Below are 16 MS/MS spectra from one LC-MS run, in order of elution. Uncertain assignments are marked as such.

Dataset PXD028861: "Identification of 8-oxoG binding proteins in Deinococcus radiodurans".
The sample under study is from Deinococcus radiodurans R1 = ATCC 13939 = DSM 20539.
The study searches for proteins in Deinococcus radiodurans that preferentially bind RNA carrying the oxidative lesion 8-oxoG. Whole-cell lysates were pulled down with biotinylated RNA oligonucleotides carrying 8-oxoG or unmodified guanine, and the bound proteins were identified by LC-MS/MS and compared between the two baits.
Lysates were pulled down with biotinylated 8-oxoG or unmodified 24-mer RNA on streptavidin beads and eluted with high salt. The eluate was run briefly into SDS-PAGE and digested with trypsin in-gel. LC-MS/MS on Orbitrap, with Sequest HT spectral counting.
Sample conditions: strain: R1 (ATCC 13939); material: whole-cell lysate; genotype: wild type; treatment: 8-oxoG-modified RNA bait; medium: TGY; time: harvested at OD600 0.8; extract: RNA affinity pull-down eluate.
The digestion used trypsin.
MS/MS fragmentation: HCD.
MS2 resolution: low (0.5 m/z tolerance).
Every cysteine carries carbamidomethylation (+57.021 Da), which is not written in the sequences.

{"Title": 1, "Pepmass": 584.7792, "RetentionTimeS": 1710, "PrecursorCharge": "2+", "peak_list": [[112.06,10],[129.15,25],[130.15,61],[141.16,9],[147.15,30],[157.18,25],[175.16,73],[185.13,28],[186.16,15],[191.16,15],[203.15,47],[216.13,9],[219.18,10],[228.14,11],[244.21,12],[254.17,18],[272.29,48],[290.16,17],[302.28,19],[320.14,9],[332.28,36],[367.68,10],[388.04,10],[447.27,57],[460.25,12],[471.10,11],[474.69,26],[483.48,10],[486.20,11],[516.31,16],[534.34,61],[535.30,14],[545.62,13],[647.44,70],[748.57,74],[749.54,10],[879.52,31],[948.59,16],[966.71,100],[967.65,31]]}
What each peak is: y(1)-18 = 129.15, y(1)-17 = 130.15, y(1) = 147.15, a(2) = 175.16, b(2)-18 = 185.13, b(2) = 203.15, b(3)-18 = 272.29, b(3) = 290.16, y(3) = 332.28, y(4) = 447.27, y(5)-18 = 516.31, y(5) = 534.34, y(5) isotope = 535.30, y(6) = 647.44, y(7) = 748.57, y(7) isotope = 749.54, y(8) = 879.52, y(9)-18 = 948.59, y(9) = 966.71, y(9) isotope = 967.65
Proposed sequence: TTSMTLSN(deam)GQK - 98%
PTMs: deamidation on N8; Chemical formula: C46H81N13O20S; Mass error: -0.3 ppm; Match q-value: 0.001; Organism: Deinococcus radiodurans

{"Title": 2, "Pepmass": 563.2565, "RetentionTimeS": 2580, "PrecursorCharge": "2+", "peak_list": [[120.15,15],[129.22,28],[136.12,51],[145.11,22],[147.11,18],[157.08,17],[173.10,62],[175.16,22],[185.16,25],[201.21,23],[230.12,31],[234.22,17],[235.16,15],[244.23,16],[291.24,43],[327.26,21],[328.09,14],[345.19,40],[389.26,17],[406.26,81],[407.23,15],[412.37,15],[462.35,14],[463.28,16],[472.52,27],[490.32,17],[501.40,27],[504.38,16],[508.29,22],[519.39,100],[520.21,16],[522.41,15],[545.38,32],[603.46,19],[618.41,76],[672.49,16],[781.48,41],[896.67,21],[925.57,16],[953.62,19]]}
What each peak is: y(1)-18 = 129.22, immonium Y = 136.12, a(2) = 145.11, y(1) = 147.11, b(2) = 173.10, b(3) = 230.12, y(2) = 234.22, y(3) = 291.24, b(4)-18 = 327.26, b(4) = 345.19, y(4)-17 = 389.26, y(4) = 406.26, y(4) isotope = 407.23, b(5)-18 = 490.32, b(5) = 508.29, y(5) = 519.39, y(5) isotope = 520.21, y(6) = 618.41, y(7) = 781.48, y(9) = 953.62
Proposed sequence: DGGDYVLN(deam)GSK - 99%
PTMs: deamidation on N8; Chemical formula: C47H72N12O20; Mass error: -0.1 ppm; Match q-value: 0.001; Organism: Deinococcus radiodurans

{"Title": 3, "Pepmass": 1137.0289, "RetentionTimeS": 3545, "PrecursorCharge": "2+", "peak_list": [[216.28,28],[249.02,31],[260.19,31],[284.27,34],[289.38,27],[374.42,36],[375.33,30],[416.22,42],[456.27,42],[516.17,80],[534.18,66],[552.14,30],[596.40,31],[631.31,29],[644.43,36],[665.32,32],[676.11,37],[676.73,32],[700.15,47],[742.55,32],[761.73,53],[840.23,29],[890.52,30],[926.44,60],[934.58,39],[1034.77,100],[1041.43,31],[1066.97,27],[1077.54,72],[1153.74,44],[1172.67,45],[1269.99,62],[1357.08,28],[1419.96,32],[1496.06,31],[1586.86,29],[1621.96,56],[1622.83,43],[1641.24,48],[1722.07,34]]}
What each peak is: a(2) = 249.02, b(4)-18 = 516.17, b(4) = 534.18, y(10) = 934.58, y(12) = 1172.67, y(13) = 1269.99
Proposed sequence: EFEQVQGGQPHTGTGLSSEVNA via the M+1 peak - 85%
PTMs: none; Chemical formula: C95H146N28O37; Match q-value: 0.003; Organism: Deinococcus radiodurans

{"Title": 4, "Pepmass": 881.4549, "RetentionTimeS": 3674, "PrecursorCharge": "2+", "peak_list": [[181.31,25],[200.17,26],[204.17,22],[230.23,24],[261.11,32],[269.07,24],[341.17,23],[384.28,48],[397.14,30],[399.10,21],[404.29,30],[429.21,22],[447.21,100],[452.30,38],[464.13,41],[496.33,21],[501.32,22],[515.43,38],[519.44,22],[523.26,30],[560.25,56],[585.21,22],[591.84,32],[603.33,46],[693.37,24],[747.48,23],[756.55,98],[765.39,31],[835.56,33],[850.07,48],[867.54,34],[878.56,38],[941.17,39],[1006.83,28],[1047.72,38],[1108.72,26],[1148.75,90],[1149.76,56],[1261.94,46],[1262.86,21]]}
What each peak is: y(2) = 261.11, b(3)-17 = 269.07, y(4)-18 = 429.21, y(4) = 447.21, b(5) = 515.43, y(5) = 560.25, y(7) = 756.55, b(8) = 878.56, b(9) = 1006.83, y(9) = 1047.72, y(10) = 1148.75, y(10) isotope = 1149.76
Proposed sequence: IN(deam)GTQVTYQPVIADNK - 95%
PTMs: deamidation on N2; Chemical formula: C77H124N20O27; Mass error: +0.4 ppm; Organism: Deinococcus radiodurans

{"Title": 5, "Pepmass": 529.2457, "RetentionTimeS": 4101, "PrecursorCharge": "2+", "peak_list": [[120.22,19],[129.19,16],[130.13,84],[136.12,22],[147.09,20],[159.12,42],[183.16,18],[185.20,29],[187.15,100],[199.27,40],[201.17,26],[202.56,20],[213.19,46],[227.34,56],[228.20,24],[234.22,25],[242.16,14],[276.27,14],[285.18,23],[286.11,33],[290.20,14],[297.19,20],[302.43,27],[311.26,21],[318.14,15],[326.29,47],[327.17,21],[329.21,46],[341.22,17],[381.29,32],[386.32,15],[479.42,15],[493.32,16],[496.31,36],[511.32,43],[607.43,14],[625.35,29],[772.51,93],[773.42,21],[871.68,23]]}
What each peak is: immonium F = 120.22, y(1)-18 = 129.19, y(1)-17 = 130.13, y(1) = 147.09, a(2) = 159.12, b(2) = 187.15, y(2) = 234.22, b(3) = 286.11, y(3) = 381.29, y(4) = 496.31, y(5) = 625.35, y(6) = 772.51, y(6) isotope = 773.42
Proposed sequence: DAVFEN(deam)FSK - 99%
PTMs: deamidation on N6; Chemical formula: C48H68N10O17; Mass error: +0.4 ppm; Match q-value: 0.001; Organism: Deinococcus radiodurans

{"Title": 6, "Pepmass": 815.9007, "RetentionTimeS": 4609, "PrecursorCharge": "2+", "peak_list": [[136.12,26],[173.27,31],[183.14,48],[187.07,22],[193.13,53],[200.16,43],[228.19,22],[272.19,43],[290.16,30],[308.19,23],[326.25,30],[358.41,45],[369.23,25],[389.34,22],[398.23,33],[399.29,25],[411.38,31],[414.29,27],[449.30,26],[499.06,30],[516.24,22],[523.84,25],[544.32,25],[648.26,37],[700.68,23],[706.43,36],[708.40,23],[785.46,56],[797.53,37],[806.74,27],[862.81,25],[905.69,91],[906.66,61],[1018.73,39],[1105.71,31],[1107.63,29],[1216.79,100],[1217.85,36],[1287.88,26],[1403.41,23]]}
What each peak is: a(2) = 200.16, b(2) = 228.19, b(3)-17 = 326.25, b(4) = 414.29, y(6) = 706.43, parent-18^2 = 806.74, y(9) = 1018.73, y(11) = 1216.79, y(11) isotope = 1217.85, y(12) = 1287.88
Proposed sequence: QVDAPTAQLVEDMGR via the M+1 peak - 45%

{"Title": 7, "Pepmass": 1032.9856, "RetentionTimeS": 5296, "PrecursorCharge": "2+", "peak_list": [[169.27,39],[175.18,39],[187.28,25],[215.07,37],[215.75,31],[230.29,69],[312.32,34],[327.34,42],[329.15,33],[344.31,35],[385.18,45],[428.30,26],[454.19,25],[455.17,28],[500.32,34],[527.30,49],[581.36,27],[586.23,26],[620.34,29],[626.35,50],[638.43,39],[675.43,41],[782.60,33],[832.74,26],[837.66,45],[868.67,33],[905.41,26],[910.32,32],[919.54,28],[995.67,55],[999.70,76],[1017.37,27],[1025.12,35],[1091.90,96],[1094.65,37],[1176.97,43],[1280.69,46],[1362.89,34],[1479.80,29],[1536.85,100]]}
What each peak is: b(3) = 344.31, b(7)-18 = 638.43, y(8) = 995.67, y(9) = 1094.65, y(10) = 1280.69, y(12) = 1479.80, y(13) = 1536.85
Proposed sequence: ELTLAGAQWVDEECVTDK via the M+1 peak - 80%

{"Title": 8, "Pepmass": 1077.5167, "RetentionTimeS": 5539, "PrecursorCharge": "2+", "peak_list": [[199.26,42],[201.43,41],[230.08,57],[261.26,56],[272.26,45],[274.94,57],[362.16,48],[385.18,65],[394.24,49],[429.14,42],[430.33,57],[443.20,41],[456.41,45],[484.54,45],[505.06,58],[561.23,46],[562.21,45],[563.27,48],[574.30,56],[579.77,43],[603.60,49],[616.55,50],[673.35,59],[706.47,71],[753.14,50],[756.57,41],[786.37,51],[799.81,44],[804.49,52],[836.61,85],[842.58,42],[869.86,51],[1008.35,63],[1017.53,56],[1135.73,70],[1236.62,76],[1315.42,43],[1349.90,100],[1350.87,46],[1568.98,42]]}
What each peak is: a(2) = 230.08, b(5)-17 = 456.41, b(8) = 804.49, y(8) = 836.61, y(11) = 1135.73, y(12) = 1236.62, y(13) = 1349.90, y(13) isotope = 1350.87
Proposed sequence: EQGSAMTVLTGELPDATGYGR via the M+1 peak - 60%

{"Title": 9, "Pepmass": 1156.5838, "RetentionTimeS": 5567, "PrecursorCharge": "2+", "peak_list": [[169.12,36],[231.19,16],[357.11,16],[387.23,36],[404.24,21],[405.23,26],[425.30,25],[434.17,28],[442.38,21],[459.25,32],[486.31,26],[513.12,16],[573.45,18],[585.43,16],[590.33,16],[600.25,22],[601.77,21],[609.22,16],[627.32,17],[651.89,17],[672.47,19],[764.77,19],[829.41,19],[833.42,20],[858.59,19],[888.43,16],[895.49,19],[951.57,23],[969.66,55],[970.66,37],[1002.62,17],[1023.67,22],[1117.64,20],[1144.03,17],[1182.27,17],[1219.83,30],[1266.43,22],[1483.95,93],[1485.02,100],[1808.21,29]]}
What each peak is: y(3)-17 = 387.23, y(3) = 404.24, a(4) = 405.23, b(5)-18 = 486.31, a(6) = 573.45, a(7) = 672.47, y(7) = 858.59, y(8)-18 = 969.66, y(8)-18 isotope = 970.66, y(13) = 1483.95, y(13) isotope = 1485.02, y(16) = 1808.21
Proposed sequence: VEGM(ox)APVQPGDQVELLIDQTR via the M+1 peak - 55%

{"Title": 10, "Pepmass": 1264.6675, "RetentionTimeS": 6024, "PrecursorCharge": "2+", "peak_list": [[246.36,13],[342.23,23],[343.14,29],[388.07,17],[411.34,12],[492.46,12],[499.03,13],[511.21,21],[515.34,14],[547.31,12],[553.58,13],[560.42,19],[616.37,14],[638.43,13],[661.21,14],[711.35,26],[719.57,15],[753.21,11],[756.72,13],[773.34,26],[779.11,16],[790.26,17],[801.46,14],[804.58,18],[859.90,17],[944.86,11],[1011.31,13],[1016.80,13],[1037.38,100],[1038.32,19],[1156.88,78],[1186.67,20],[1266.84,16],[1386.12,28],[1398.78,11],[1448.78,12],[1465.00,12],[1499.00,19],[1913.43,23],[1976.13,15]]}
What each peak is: y(2) = 246.36, b(3) = 342.23, y(3) = 343.14, y(7) = 773.34, y(16)^2 = 790.26, y(21)^2 = 1037.38, y(12) = 1156.88, y(20) = 1976.13
Proposed sequence: LLDIPPNEGTSYAAALGAVETTPVK via the M+1 peak - 75%

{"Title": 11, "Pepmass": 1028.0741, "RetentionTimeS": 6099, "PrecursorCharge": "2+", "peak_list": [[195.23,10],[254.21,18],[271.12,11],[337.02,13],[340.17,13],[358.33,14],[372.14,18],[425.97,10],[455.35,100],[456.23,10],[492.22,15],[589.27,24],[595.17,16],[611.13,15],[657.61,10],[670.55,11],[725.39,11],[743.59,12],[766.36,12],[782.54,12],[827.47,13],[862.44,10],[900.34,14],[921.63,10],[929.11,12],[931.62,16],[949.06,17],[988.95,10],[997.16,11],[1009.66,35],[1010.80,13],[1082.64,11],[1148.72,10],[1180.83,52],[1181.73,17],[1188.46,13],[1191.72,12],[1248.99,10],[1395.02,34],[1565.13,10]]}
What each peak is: y(3) = 358.33, y(4) = 455.35, y(4) isotope = 456.23, b(8)-18 = 743.59, b(10) = 931.62, y(11) = 1180.83, y(11) isotope = 1181.73, y(13) = 1395.02, y(15) = 1565.13
Proposed sequence: LSTTSGITIGIDDIVLPPNK via the M+1 peak - 90%
PTMs: none; Chemical formula: C91H156N22O31; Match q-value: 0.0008; Organism: Deinococcus radiodurans

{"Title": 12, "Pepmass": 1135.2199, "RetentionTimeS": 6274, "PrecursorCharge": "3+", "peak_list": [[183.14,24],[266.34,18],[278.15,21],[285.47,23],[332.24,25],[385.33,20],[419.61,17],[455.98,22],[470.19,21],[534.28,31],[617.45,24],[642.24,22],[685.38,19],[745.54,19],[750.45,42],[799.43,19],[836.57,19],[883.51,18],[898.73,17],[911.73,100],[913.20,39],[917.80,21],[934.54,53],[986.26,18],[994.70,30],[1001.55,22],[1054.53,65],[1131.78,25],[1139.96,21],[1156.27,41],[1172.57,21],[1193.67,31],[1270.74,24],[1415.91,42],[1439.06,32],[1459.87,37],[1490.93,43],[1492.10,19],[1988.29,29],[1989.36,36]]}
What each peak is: y(6)^2 = 332.24, y(5) = 534.28, y(7) = 750.45, b(7) = 799.43, b(8) = 898.73, y(17)^2 = 917.80, y(9) = 934.54, y(19)^2 = 994.70, b(24)^2 = 1270.74, b(13) = 1415.91, y(19) = 1988.29, y(19) isotope = 1989.36
Proposed sequence: LREGDEVVSM(ox)ALVPGNDEEGELLAISECGLGK via the M+1 peak - 90%
PTMs: oxidation on M10; Chemical formula: C142H236N38O54S2; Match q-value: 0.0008; Organism: Deinococcus radiodurans

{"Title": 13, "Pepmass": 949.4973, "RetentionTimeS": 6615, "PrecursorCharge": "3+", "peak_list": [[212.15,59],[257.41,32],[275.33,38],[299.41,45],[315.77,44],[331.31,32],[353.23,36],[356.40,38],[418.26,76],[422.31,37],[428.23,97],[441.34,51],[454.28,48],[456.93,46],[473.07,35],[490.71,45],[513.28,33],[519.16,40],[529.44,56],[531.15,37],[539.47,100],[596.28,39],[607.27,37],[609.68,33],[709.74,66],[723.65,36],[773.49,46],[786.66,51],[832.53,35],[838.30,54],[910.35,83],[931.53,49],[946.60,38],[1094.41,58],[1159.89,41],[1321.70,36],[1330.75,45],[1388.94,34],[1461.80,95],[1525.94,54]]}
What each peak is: none
Proposed sequence: not identified

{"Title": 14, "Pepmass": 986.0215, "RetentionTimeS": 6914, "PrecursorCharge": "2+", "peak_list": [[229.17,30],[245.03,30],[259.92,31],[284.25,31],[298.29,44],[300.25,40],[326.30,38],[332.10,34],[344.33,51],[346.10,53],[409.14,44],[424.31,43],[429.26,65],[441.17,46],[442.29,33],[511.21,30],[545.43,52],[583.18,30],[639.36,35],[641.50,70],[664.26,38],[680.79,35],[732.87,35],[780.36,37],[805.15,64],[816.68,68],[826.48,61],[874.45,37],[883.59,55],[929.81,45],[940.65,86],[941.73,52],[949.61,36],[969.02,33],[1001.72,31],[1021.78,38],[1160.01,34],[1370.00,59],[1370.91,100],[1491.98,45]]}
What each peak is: b(2) = 245.03, b(3)-18 = 326.30, b(3) = 344.33, y(5) = 545.43, y(8) = 816.68, y(9) = 929.81, y(11) = 1160.01, y(13) = 1370.00
Proposed sequence: EDVLGSPLDDLASLPSTLK via the M+1 peak - 90%
PTMs: none; Chemical formula: C86H144N20O32; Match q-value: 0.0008; Organism: Deinococcus radiodurans

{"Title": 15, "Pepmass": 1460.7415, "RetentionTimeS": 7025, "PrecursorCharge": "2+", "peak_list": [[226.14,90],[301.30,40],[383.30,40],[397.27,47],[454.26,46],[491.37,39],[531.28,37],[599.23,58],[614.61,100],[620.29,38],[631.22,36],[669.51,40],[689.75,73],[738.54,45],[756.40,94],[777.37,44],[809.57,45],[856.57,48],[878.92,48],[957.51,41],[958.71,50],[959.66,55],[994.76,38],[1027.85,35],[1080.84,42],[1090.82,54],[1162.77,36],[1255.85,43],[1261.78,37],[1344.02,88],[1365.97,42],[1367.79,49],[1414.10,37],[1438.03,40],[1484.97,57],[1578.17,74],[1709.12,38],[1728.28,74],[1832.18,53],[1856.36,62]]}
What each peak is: y(6) = 614.61, y(10) = 958.71, y(15) = 1414.10, y(16) = 1484.97
Proposed sequence: YEVNPAYVEQLEAAGLTISGVTPGVEGR via the M+1 peak - 55%

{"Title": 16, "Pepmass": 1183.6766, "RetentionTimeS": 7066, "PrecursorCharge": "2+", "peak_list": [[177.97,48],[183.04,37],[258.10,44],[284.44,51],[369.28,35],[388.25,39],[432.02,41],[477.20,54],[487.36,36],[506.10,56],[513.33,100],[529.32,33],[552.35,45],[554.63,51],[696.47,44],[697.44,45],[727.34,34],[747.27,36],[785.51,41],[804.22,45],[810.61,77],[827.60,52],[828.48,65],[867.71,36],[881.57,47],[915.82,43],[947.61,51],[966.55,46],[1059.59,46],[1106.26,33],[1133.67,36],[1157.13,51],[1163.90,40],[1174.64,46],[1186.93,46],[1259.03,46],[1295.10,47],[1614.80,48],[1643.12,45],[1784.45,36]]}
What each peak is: y(5) = 513.33, y(7) = 697.44, y(8) = 810.61, y(9) = 867.71, y(10) = 966.55
Proposed sequence: GQGLLLAM(ox)QFQPVVGLALPGAIR via the M+1 peak - 75%